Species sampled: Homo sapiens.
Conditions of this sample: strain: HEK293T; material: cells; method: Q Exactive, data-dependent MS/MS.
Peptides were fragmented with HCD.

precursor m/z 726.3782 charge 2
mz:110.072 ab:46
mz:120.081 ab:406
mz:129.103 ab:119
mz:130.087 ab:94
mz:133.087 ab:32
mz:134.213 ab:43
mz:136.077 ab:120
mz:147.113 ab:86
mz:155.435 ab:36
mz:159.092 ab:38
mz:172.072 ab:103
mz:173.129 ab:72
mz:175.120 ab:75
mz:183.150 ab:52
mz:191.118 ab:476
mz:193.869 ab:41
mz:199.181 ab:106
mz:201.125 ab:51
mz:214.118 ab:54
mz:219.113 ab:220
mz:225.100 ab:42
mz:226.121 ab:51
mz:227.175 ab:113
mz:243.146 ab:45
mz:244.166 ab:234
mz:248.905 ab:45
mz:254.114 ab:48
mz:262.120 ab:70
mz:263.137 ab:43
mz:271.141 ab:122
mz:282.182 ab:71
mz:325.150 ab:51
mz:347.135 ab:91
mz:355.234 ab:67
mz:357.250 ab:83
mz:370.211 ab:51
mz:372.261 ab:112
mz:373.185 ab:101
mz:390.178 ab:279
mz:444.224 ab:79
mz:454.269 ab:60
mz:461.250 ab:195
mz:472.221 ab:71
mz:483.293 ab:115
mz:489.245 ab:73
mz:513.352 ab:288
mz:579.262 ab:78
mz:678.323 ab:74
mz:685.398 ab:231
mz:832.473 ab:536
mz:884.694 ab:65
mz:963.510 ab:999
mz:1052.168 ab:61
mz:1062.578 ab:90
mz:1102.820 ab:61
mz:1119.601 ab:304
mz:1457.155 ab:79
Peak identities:
  147.113 y1
  357.250 y3
  513.352 y4
  685.398 y6
  832.473 y7
  963.510 y8
  1062.578 y9
  1119.601 y10
  219.113 b2
  390.178 b4
  489.245 b5
  129.103 y1-H2O
  130.087 y1-NH3
  472.221 b5-NH3
  191.118 a2
  461.250 a5
  172.072 NG internal
  262.120 FN internal
  271.141 NGV internal
  120.081 imm F
Matches:
1) AFNGVMFGDRPLK (confident)
Molecular formula: C66H102N18O17S; Calculated mass: 1450.7391 Da; Matched intensity: 65%; Backbone bonds with an ion: 9 of 12; From protein: Splicing regulatory glutamine/lysine-rich protein 1 (SREK1, Q8WXA9); Organism: Homo sapiens; Stretches of unproven order: A1-F2, G8-D9, P11-L12